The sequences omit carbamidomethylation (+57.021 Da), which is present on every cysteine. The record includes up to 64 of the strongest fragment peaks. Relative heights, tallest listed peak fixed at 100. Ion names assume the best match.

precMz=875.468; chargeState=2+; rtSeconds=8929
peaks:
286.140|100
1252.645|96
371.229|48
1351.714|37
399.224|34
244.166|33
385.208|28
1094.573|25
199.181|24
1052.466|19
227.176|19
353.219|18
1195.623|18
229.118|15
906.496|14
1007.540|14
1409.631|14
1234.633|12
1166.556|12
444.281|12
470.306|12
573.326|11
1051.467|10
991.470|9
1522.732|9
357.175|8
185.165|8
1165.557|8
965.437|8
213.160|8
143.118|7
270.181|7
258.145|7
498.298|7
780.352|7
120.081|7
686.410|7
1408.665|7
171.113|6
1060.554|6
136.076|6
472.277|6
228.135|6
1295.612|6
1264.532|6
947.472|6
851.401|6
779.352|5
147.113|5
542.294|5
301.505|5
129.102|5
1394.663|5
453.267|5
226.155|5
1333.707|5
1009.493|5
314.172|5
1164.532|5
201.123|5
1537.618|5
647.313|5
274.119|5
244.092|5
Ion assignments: 286.140: b3, 1252.645: y12, 371.229: a4, 1351.714: y13, 399.224: b4, 244.166: y2, 385.208: int(DGLV), 1094.573: y10, 1195.623: y11, 229.118: b2, 906.496: y8, 1007.540: y9, 1234.633: y12-H2O, 444.281: y4, 573.326: y5, 185.165: int(LV-CO), 213.160: int(LV), 143.118: int(GL-CO), 270.181: int(GLV), 258.145: a3, 498.298: b5, 686.410: y6, 171.113: int(GL), 136.076: immonium Y, 147.113: y1, 129.102: y1-H2O, 226.155: y2-H2O, 1333.707: y13-H2O, 201.123: a2
Interpretation: LDGLVGTSTGYIESLPK
Certainty: 0.99
Mods: none
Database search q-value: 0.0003
Protein match: Nucleosome assembly protein 1 like 1 (NAP1L1, E1BZS2)
Location: 57-73
Species: Gallus gallus
Observed mass: 1748.921 Da
Residues whose order the peaks leave open: L1-D2, G10-Y11, S14-L15

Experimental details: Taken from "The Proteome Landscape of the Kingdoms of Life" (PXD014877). The sample: organism: Gallus gallus; fraction: high-pH fraction 7. Cleavage enzyme: trypsin. Instrument: Q Exactive; fragmentation: HCD.